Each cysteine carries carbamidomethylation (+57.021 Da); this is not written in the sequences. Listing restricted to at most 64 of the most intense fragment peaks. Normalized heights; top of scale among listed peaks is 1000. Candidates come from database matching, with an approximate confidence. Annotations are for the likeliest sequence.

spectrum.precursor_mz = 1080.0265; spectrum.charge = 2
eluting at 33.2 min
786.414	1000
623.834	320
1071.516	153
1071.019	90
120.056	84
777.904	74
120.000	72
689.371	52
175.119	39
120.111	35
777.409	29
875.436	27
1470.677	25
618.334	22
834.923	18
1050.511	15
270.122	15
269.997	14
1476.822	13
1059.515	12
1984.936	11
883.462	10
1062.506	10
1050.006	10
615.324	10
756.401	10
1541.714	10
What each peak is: y1 175.119; y5 618.334; y6 689.371; y8 875.436; y11(2+) 623.834; y14(2+) 786.414; b15 1470.677; b16 1541.714; b20 1984.936; y11-NH3(2+) 615.324; y14-H2O(2+) 777.409; y14-NH3(2+) 777.904; y15-H2O(2+) 834.923; prec-H2O(2+) 1071.019; prec-NH3(2+) 1071.516
Sequences that fit:
* (+42.01)-ASSGAGDPLDSKRGEAPFAQR (0.90)
Mods: acetylation on the N-terminus
Formula: C90H143N29O33
Monoisotopic mass: 2158.0403 Da
Explained intensity: 86%

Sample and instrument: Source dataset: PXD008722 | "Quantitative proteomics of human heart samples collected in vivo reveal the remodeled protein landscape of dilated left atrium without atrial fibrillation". Sample origin: Homo sapiens. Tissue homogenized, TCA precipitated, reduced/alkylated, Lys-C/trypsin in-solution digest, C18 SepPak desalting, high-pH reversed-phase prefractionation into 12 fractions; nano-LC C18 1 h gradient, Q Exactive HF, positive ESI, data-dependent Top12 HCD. Recorded for this sample: material: right atrium biopsy; clinical group: mitral valve regurgitation; fraction: 3. Protein cleavage by trypsin. Precursor fragmentation: HCD.